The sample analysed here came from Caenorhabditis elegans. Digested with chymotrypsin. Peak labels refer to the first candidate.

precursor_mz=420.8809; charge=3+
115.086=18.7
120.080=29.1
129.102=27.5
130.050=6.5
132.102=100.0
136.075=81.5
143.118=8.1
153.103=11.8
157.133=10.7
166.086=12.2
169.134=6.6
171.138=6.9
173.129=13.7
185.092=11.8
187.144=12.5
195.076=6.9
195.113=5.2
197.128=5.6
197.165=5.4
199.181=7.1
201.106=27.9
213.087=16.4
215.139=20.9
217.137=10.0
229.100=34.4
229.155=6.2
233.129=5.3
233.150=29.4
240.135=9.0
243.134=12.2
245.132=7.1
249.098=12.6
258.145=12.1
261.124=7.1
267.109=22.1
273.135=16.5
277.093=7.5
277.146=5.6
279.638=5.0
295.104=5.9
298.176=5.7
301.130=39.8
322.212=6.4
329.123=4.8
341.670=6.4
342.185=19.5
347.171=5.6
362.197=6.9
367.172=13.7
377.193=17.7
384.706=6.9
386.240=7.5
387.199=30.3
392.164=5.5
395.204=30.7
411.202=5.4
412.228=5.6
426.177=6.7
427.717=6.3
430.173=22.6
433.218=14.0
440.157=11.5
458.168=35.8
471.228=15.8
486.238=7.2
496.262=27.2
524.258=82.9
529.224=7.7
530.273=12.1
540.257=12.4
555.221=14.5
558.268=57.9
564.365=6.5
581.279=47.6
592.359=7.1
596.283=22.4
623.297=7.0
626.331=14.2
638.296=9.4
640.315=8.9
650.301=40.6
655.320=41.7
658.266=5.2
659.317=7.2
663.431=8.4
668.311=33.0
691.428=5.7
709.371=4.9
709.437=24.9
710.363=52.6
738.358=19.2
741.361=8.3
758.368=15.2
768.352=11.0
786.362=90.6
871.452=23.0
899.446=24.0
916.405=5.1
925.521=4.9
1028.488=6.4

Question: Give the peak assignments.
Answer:
y1+ +L	132.10
y2+ +T	233.15
b2+ +KE	258.15
b3+ +H	395.20
b4+ +Y	558.27
b4++	279.64
b5+ +P	655.32
b6+ +M	786.36
b7+ +L	899.45
b8+ +E	1028.49
y2-H2O+	215.14
b2-H2O+	240.14
b3-H2O+	377.19
b4-H2O+	540.26
b5-NH3+	638.30
b6-H2O+	768.35
a4+	530.27
a6+	758.37
a7+	871.45
internal PML	342.19
internal YPM	392.16
internal EHY	430.17
internal PMLE	471.23
internal HYPM	529.22
Imm-Y	136.08

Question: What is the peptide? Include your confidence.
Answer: KEHYPMLETL
Probability correct: 0.99

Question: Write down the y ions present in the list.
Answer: y1 and y2.